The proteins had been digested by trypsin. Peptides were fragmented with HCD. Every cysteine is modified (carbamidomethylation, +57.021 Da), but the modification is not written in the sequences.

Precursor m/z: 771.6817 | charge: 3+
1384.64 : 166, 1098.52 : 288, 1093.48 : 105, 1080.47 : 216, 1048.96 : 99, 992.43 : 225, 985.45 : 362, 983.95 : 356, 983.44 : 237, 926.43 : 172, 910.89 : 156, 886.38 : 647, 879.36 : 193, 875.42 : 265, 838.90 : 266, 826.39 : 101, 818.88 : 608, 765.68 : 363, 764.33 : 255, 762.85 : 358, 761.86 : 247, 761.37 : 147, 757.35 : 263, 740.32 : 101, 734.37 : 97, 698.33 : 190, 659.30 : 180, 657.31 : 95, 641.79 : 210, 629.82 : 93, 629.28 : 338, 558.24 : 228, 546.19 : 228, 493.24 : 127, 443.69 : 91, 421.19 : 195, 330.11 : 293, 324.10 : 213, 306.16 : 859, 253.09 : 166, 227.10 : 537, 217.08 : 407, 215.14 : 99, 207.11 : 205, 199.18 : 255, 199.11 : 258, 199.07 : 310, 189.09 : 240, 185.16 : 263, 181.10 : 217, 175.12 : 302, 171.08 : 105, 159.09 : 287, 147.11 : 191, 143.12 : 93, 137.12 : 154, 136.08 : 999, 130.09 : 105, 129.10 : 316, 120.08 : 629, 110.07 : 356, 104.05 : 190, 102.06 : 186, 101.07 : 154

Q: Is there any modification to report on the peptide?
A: Reportable modification: yes; deamidation on N7.

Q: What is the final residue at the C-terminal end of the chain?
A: R, that is, arginine.

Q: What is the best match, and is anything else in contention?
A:
- ESMDTIN(deam)HASQLVEQAHDMR - 90%
- ESMDTINHASQ(deam)LVEQAHDMR - 10%
The doubt is over which residue is modified.

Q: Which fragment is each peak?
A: y2 at 306.16, y7 at 886.38, y14++ at 818.88, b2 at 217.08, prec-H2O+++ at 765.68, y8 at 985.45, y17++ isotope at 983.95, immonium H at 110.07, y5 at 629.28, b2-H2O at 199.07, y1 at 175.12, b3-H2O at 330.11, y9 at 1098.52, y15++ at 875.42, y6 at 757.35, a2 at 189.09, y17++ at 983.44, b5-H2O at 546.19, y4 at 558.24, y3 at 421.19, immonium M at 104.05, a1 at 102.06, internal N(deam)H at 253.09, immonium Q at 101.07, y13++ at 761.37, y8++ at 493.24, y6-NH3 at 740.32, y18++ at 1048.96, internal TI at 215.14, y11++ at 657.31, y7++ at 443.69